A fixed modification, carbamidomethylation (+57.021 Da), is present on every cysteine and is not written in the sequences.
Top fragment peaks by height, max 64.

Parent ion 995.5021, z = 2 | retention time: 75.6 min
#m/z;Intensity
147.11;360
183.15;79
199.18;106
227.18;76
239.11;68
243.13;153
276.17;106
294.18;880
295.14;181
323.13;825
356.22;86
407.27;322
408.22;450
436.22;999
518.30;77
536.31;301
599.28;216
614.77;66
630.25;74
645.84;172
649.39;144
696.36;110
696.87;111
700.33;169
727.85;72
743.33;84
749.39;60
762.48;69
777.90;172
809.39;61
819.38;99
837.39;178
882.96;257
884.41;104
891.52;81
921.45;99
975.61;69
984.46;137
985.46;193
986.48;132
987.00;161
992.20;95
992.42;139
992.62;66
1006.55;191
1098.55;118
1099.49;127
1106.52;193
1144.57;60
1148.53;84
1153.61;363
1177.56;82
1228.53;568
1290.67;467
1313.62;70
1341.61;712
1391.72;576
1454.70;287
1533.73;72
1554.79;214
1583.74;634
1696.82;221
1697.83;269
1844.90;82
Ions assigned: 147.11 y1, 294.18 y2, 407.27 y3, 536.31 y4, 649.39 y5, 762.48 y6, 891.52 y7, 1006.55 y8, 1153.61 y9, 1290.67 y10, 645.84 y10++, 1391.72 y11, 696.36 y11++, 1554.79 y12, 777.90 y12++, 882.96 y14++, 323.13 b3, 436.22 b4, 599.28 b5, 700.33 b6, 837.39 b7, 984.46 b8, 1099.49 b9, 1228.53 b10, 614.77 b10++, 1341.61 b11, 1454.70 b12, 727.85 b12++, 1583.74 b13, 1696.82 b14, 276.17 y2-H2O, 518.30 y4-H2O, 819.38 b7-H2O, 295.14 a3, 408.22 a4, 809.39 a7, 1313.62 a11, 199.18 int. II-CO, 227.18 int. II, 239.11 int. TH, 243.13 int. EI, 356.22 int. EII, 696.87 y11++ M+1, 1697.83 b14 M+1
Proposed peptide: (pyro)-QNPLYTHFDEIIEIFK
Conf.: 0.99
PTMs: cyclisation to pyroglutamate on the N-terminus
Formula: C95H136N20O27
Error: +0.6 ppm
Protein match: Phosphomethylpyrimidine synthase (thiC, Q55894)
Location: 211-226
Species: Synechocystis sp.
Order not shown by the fragments: Q1-N2

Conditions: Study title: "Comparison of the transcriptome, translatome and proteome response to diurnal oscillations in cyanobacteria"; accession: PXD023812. Source organism: Synechocystis sp. PCC 6803 substr. GT-I. Sample details: strain: PCC 6803 substrain GT-I; material: cells; medium: BG-11; setting: turbidostat photobioreactor, artificial day-night light regime, 7% CO2. The peptides result from digestion with trypsin. Fragmentation was carried out by HCD, with Q Exactive HF as the instrument.